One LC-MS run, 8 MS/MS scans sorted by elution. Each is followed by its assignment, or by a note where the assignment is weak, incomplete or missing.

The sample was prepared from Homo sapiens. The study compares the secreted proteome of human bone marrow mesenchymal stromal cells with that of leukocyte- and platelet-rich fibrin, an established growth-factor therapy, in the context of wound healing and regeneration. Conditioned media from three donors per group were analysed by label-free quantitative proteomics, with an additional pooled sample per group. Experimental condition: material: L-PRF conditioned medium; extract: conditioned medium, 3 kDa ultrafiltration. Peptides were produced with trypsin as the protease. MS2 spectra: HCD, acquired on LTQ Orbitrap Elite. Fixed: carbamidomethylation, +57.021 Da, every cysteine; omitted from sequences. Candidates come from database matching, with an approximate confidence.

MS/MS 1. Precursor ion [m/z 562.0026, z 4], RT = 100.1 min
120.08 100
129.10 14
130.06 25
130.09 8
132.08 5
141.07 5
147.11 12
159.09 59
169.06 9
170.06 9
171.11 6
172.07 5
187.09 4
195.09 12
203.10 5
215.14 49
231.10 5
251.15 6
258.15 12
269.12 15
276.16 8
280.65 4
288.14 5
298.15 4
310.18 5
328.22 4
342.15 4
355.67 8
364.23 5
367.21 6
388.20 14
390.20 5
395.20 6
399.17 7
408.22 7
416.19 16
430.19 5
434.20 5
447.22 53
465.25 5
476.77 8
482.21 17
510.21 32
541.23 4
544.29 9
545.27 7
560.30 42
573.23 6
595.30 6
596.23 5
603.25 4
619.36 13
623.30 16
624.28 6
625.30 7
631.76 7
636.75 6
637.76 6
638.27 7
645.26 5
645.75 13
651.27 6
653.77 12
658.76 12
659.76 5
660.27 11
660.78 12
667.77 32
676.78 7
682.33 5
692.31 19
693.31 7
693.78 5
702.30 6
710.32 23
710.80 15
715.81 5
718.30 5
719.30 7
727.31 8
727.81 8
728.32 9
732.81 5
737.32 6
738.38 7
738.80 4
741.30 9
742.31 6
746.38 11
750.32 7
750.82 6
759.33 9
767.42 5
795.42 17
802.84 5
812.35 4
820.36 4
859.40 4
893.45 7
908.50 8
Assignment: EGFGHLSPTGTTEFWLGNEK with a calcium ion in place of two protons (+37.947 Da); the site is not settled
Match probability: 90%
Ion assignments: 120.08 -> Imm-F | 129.10 -> y1-H2O+ | 130.09 -> y1-NH3+ | 147.11 -> y1+ | 159.09 -> Imm-W | 169.06 -> b2-H2O+ | 171.11 -> internal-LG | 172.07 -> internal-GN | 187.09 -> y3-NH3++ | 195.09 -> internal-GH | 203.10 -> internal-TT | 251.15 -> internal-HL | 258.15 -> y2-H2O+ | 276.16 -> y2+ | 280.65 -> y5++ | 342.15 -> internal-FGH | 355.67 -> b7-H2O++ | 390.20 -> y3+ | 395.20 -> internal-GHLS | 430.19 -> y4-NH3+ | 447.22 -> y4+ | 510.21 -> b5-H2O+ | 560.30 -> y5+ | 623.30 -> b6-H2O+ | 631.76 -> y10++ | 651.27 -> y11-H2O++ | 660.27 -> y11++ | 660.78 -> y11++ iso1 | 667.77 -> b13-H2O++ | 676.78 -> b13++ | 702.30 -> y12-NH3++ | 710.32 -> b7-H2O+ | 710.80 -> y12++ | 741.30 -> b14-H2O++ | 746.38 -> y6+ | 750.82 -> y13-NH3++ | 759.33 -> y13++ | 802.84 -> y14++ | 859.40 -> y15++ | 893.45 -> y7+

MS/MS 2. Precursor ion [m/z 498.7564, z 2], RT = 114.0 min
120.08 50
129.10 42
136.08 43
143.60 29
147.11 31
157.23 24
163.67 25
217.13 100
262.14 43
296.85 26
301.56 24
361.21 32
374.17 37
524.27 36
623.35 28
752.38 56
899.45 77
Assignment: PFEVYVDK
Match probability: 99%
Theoretical neutral mass: 995.4964 Da; Residues the ladder does not order: none
Ion assignments: 120.08 -> Imm-F | 129.10 -> y1-H2O+ | 136.08 -> Imm-Y | 147.11 -> y1+ | 217.13 -> a2+ | 262.14 -> y2+ | 361.21 -> y3+ | 374.17 -> b3+ | 524.27 -> y4+ | 623.35 -> y5+ | 752.38 -> y6+ | 899.45 -> y7+

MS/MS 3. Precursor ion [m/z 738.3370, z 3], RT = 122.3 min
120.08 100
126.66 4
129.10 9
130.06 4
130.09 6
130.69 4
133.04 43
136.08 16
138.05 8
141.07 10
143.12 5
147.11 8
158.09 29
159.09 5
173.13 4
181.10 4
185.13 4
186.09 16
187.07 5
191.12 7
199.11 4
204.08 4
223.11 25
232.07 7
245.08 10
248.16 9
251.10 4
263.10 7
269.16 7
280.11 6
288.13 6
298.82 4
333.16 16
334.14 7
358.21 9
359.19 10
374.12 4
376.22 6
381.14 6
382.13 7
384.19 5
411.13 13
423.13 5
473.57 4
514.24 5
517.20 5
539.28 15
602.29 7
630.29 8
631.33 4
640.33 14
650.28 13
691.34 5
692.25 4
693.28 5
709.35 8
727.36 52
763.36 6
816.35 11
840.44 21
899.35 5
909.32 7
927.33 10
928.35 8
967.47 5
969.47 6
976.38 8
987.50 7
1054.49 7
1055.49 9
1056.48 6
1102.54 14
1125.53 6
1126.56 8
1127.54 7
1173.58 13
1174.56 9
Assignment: SYCPTTCGIADFLSTYQTK
Match probability: 99%
Theoretical neutral mass: 2211.9817 Da; Residues the ladder does not order: S1-Y2, P4-G8
Ion assignments: 120.08 -> Imm-F | 129.10 -> y1-H2O+ | 130.09 -> y1-NH3+ | 133.04 -> Imm-C(cam) | 136.08 -> Imm-Y | 147.11 -> y1+ | 181.10 -> internal-PT-H2O | 185.13 -> internal-IA | 187.07 -> internal-AD | 199.11 -> internal-PT | 223.11 -> a2+ | 248.16 -> y2+ | 251.10 -> b2+ | 263.10 -> internal-DF | 334.14 -> internal-ADF | 358.21 -> y3-H2O+ | 359.19 -> y3-NH3+ | 376.22 -> y3+ | 411.13 -> b3+ | 517.20 -> internal-PTTCG | 539.28 -> y4+ | 630.29 -> internal-PTTCGI | 640.33 -> y5+ | 709.35 -> y6-H2O+ | 727.36 -> y6+ | 840.44 -> y7+ | 909.32 -> b8-H2O+ | 927.33 -> b8+ | 987.50 -> y8+ | 1054.49 -> y18-H2O++ | 1102.54 -> y9+ | 1173.58 -> y10+

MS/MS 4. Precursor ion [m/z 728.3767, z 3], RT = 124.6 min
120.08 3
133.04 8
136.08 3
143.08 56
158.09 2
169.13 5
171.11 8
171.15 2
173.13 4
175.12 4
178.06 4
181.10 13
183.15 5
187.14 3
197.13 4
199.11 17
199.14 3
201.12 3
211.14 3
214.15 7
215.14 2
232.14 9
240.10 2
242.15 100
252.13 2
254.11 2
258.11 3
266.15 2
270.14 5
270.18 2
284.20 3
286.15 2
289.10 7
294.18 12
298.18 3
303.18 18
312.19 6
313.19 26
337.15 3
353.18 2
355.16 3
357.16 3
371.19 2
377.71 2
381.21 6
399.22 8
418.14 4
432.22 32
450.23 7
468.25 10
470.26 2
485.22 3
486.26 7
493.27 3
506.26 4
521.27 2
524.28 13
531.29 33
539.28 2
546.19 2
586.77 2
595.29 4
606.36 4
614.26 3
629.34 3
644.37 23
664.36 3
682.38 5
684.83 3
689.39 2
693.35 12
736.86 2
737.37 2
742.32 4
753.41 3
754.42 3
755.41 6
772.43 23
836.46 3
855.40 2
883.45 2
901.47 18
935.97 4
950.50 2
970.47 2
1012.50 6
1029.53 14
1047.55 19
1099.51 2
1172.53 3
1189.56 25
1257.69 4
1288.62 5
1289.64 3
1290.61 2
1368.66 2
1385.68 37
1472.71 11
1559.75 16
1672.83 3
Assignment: [Carbamyl]-VVAPTISSPVCQEQLVEAGR
Match probability: 85%
Theoretical neutral mass: 2182.1052 Da; Residues the ladder does not order: P4-T5
Ion assignments: 133.04 -> Imm-C(cam) | 143.08 -> b1+ | 158.09 -> y1-NH3+ | 169.13 -> internal-PV-CO | 171.11 -> internal-VA | 173.13 -> internal-IS-CO | 175.12 -> y1+ | 181.10 -> internal-PT-H2O | 187.14 -> internal-TI-CO | 197.13 -> internal-PV | 199.11 -> internal-PT | 201.12 -> internal-IS | 214.15 -> a2+ | 215.14 -> internal-TI | 232.14 -> y2+ | 240.10 -> internal-QE-H2O | 242.15 -> b2+ | 252.13 -> internal-APT-H2O | 258.11 -> internal-QE | 266.15 -> y5++ | 270.14 -> internal-APT | 286.15 -> y3-NH3+ | 289.10 -> internal-CQ | 294.18 -> internal-PTI-H2O | 303.18 -> y3+ | 312.19 -> internal-PTI | 313.19 -> b3+ | 357.16 -> internal-PVC | 399.22 -> internal-PTIS | 418.14 -> internal-CQE | 432.22 -> y4+ | 485.22 -> internal-PVCQ | 486.26 -> internal-PTISS | 493.27 -> b5-H2O+ | 506.26 -> y9-H2O++ | 531.29 -> y5+ | 586.77 -> y10-NH3++ | 595.29 -> y10++ | 606.36 -> b6-H2O+ | 614.26 -> internal-PVCQE | 644.37 -> y6+ | 684.83 -> y12-NH3++ | 693.35 -> y12++ | 736.86 -> y13++ | 742.32 -> internal-PVCQEQ | 754.42 -> y7-H2O+ | 772.43 -> y7+ | 901.47 -> y8+ | 935.97 -> y17++ | 1012.50 -> y9-NH3+ | 1029.53 -> y9+ | 1172.53 -> y10-NH3+ | 1189.56 -> y10+ | 1288.62 -> y11+ | 1368.66 -> y12-NH3+ | 1385.68 -> y12+ | 1472.71 -> y13+ | 1559.75 -> y14+ | 1672.83 -> y15+

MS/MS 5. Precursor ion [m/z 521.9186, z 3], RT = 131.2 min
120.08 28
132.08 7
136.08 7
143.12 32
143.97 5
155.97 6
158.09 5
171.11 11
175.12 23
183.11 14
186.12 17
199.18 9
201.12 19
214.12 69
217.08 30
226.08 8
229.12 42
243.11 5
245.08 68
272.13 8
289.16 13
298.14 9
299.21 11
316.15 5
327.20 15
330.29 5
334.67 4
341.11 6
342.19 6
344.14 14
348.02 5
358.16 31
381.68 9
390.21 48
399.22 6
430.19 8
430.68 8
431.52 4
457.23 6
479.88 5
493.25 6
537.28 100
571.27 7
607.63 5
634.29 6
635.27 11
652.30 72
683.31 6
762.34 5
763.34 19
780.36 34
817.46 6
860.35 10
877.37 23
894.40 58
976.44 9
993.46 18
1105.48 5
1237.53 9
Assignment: [Carbamyl]-GLIDEVNQDFTNR
Match probability: 85%
Theoretical neutral mass: 1562.7325 Da; Residues the ladder does not order: G1-L2, D4-E5
Ion assignments: 120.08 -> Imm-F | 158.09 -> y1-NH3+ | 175.12 -> y1+ | 186.12 -> a2+ | 201.12 -> internal-ID-CO | 214.12 -> b2+ | 217.08 -> internal-DE-CO | 229.12 -> internal-ID | 243.11 -> internal-NQ | 245.08 -> internal-DE | 272.13 -> y2-NH3+ | 289.16 -> y2+ | 299.21 -> a3+ | 327.20 -> b3+ | 344.14 -> internal-DEV | 358.16 -> internal-IDE | 381.68 -> y6-H2O++ | 390.21 -> y3+ | 457.23 -> internal-IDEV | 537.28 -> y4+ | 571.27 -> b5+ | 634.29 -> y5-H2O+ | 635.27 -> y5-NH3+ | 652.30 -> y5+ | 763.34 -> y6-NH3+ | 780.36 -> y6+ | 877.37 -> y7-NH3+ | 894.40 -> y7+ | 976.44 -> y8-NH3+ | 993.46 -> y8+ | 1105.48 -> y9-NH3+ | 1237.53 -> y10+

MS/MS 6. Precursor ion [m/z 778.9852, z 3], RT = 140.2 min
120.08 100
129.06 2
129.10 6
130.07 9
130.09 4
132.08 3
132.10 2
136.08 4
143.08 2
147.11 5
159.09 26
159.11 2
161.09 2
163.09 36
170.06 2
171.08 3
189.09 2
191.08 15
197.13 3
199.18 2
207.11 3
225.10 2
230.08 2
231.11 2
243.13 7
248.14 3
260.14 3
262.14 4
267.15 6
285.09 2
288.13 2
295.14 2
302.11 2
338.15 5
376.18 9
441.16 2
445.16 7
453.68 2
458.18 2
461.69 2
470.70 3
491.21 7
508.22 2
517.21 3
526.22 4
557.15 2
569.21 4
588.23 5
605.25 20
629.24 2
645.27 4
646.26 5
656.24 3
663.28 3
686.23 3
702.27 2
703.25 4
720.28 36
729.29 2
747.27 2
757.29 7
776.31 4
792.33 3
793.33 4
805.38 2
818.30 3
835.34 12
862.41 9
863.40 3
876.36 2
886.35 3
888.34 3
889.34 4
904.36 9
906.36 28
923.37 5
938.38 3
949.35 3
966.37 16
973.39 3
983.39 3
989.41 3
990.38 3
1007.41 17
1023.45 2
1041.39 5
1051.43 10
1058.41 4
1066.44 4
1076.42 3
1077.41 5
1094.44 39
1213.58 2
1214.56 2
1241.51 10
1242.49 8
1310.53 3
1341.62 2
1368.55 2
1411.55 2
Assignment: FFT[Formyl]SH[Oxidation]NGMQFSTWDNDNDK
Match probability: 85%
Theoretical neutral mass: 2333.9284 Da; Residues the ladder does not order: T3-G7
Ion assignments: 120.08 -> Imm-F | 129.10 -> y1-H2O+ | 130.09 -> y1-NH3+ | 147.11 -> y1+ | 159.09 -> Imm-W | 161.09 -> internal-ST-CO | 171.08 -> internal-ST-H2O | 189.09 -> internal-ST | 230.08 -> internal-DN | 260.14 -> internal-TW-CO | 262.14 -> y2+ | 267.15 -> a2+ | 288.13 -> internal-TW | 295.14 -> b2+ | 302.11 -> internal-WD | 376.18 -> y3+ | 445.16 -> y7-NH3++ | 453.68 -> y7++ | 491.21 -> y4+ | 588.23 -> y5-NH3+ | 605.25 -> y5+ | 646.26 -> b5-H2O+ | 702.27 -> y6-H2O+ | 703.25 -> y6-NH3+ | 720.28 -> y6+ | 818.30 -> b7-NH3+ | 835.34 -> b7+ | 888.34 -> y7-H2O+ | 904.36 -> y15-NH3++ | 906.36 -> y7+ | 938.38 -> a8+ | 949.35 -> b8-NH3+ | 966.37 -> b8+ | 990.38 -> y8-NH3+ | 1007.41 -> y8+ | 1066.44 -> a9+ | 1076.42 -> b9-H2O+ | 1077.41 -> b9-NH3+ | 1094.44 -> b9+ | 1241.51 -> b10+ | 1310.53 -> b11-H2O+

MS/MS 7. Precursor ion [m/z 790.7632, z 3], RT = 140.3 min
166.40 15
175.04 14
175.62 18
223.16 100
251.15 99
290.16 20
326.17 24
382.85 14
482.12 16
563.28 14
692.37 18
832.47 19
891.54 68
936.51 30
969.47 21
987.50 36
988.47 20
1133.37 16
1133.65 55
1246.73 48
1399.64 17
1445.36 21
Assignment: HLTFPLDYHLNQPFIFVLR
Match probability: 90%
Theoretical neutral mass: 2369.2685 Da; Residues the ladder does not order: H1-L2, T3-F4, P5-Y8, N11-Q12, P13-R19
Ion assignments: 223.16 -> a2+ | 251.15 -> b2+ | 326.17 -> internal-PLD | 891.54 -> y7+ | 936.51 -> y15++ | 987.50 -> b8+ | 1133.65 -> y9+ | 1246.73 -> y10+

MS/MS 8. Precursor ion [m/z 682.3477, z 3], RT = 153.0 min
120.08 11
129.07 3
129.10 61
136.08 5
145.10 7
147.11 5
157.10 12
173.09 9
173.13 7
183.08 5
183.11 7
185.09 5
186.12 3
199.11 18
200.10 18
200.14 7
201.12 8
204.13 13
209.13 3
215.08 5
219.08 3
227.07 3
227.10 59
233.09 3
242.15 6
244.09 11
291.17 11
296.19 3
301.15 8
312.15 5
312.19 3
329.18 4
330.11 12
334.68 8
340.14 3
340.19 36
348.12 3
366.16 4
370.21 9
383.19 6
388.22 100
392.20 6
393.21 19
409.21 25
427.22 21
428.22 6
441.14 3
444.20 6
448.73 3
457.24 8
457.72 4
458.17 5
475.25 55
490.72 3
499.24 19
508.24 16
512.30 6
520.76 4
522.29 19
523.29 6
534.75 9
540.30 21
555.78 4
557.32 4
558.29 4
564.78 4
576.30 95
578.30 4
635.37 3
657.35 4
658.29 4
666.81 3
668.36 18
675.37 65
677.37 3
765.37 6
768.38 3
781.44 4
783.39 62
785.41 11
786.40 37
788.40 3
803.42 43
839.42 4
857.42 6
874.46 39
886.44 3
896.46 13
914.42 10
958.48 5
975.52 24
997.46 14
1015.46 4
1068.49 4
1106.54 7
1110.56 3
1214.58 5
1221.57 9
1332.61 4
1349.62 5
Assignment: no reliable match